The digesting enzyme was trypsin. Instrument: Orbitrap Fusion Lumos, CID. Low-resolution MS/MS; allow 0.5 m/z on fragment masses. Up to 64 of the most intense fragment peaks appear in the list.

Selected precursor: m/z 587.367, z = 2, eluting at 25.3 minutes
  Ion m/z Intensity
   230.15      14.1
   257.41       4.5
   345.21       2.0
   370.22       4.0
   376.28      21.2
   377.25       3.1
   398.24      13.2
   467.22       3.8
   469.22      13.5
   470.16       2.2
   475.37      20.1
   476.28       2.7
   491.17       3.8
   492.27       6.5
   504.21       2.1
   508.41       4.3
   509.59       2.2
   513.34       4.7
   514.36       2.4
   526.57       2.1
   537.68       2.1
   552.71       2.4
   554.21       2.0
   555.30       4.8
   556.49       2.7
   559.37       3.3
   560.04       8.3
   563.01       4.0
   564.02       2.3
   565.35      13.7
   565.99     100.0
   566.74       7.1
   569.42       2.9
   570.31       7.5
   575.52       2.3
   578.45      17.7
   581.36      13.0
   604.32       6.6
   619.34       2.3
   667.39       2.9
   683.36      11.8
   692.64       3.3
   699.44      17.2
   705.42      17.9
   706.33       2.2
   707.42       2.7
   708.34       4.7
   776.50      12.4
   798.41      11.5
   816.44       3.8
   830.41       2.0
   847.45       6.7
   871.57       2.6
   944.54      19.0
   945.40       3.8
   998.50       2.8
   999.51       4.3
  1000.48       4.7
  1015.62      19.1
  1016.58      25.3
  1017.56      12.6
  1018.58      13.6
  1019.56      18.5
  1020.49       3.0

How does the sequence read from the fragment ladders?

A precursor at m/z 587.367 with charge 2+ means a neutral mass of 1172.719 Da.

Here is the y series, read from the C-terminus and starting from water plus a proton (19.018):
y1 376.28: +357.26 = K(+229.16)
y2 475.37: +99.09 = V
y3 604.32: +128.95 = E
y4 705.42: +101.10 = T
y5 776.50: +71.08 = A
y6 847.45: +70.95 = A
Gap from the last y ion to MH+: 326.28 = P with the terminal +229.16

Here is the b series, read from the N-terminus and starting from a proton (1.007):
b2 398.24: +397.23 = a gap that could be A + P, after taking off the terminal +229.16
b3 469.22: +70.98 = A
b4 570.31: +101.09 = T
b5 699.44: +129.13 = E
b6 798.41: +98.97 = V
Delta (MH+ - H2O - last b): 357.31 = K(+229.16)

Calculated mass 1172.717 Da; matched peptide [TMT6plex]-PAATEVK[TMT6plex].

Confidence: confident
What each peak is:
ion	m/z
y1	376.28
y2	475.37
y3	604.32
y4	705.42
y5	776.50
y6	847.45
b2	398.24
b3	469.22
b4	570.31
b5	699.44
b6	798.41
a2	370.22
parent-H2O^2+	578.45
y1 isotope	377.25
b3 isotope	470.16
y2 isotope	476.28
y4 isotope	706.33